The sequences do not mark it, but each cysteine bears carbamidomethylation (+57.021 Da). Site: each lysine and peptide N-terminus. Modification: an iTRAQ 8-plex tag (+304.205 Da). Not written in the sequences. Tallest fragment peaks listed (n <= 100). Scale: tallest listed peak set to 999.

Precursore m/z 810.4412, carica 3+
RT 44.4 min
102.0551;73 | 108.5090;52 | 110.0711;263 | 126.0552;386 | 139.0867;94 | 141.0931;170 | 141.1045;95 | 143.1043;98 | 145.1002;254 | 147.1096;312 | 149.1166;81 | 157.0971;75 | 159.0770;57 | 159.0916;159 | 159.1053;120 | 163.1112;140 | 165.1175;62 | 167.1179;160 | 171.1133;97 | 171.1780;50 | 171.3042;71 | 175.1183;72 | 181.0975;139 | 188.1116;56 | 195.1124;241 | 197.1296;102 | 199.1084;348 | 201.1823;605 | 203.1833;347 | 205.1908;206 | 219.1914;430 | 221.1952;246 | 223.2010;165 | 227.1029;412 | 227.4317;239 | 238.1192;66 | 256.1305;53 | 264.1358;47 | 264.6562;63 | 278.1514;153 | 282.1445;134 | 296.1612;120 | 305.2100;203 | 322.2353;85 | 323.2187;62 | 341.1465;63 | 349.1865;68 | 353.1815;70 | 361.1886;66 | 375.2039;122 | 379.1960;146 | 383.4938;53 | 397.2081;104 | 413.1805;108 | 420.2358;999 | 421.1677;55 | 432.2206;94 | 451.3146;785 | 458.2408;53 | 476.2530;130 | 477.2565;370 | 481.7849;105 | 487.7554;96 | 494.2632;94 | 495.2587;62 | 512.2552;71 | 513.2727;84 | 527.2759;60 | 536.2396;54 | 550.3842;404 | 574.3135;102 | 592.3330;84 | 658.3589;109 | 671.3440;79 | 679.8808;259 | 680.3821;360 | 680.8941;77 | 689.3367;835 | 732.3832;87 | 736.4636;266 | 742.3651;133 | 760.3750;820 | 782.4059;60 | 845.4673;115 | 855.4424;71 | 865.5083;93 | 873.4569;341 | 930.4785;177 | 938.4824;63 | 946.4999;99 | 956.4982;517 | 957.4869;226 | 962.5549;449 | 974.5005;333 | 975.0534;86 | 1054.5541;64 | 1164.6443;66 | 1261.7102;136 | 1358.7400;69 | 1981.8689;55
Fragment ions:
y1: 451.3146
y2: 550.3842
y3: 736.4636
y4: 865.5083
y5: 962.5549
y5^2+: 481.7849
y7: 1164.6443
y8: 1261.7102
y9: 1358.7400
y9^2+: 679.8808
b1: 420.2358
b2: 477.2565
b3: 574.3135
b4: 689.3367
b5: 760.3750
b6: 873.4569
b7: 974.5005
b5-H2O: 742.3651
b6-H2O: 855.4424
b7-H2O: 956.4982
b7-NH3: 957.4869
a5: 732.3832
a6: 845.4673
int. PP-CO: 167.1179
int. TP-CO: 171.1133
int. TP-H2O: 181.0975
int. PP: 195.1124
int. TP: 199.1084
int. PE: 227.1029
int. TPP: 296.1612
int. GPN[Deamidated]A: 341.1465
int. PN[Deamidated]AL: 397.2081
int. PEW: 413.1805
Imm-E: 102.0551
Imm-W: 159.0916
tag ion: 305.2100
y9^2+ isotope: 680.3821
Putative peptide: DGPN[Deamidated]ALTPPPTTPEWVK
Confidence: 99%
Modified residues: deamidation on N4
Chemical formula: C97[13C]14H173N25[15N]2O33
Calculated mass: 2428.3100 Da
Cleavages seen: 15 of 16
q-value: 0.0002
Measured neutral mass: 2428.302 Da

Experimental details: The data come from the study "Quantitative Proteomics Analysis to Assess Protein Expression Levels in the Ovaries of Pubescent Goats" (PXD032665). Origin (species): Capra hircus. Experimental condition: strain: Anhui white goat; material: ovary; itraq mix: prepubertal and pubertal ovaries. Proteins were cut into peptides with trypsin. Recorded on Q Exactive HF.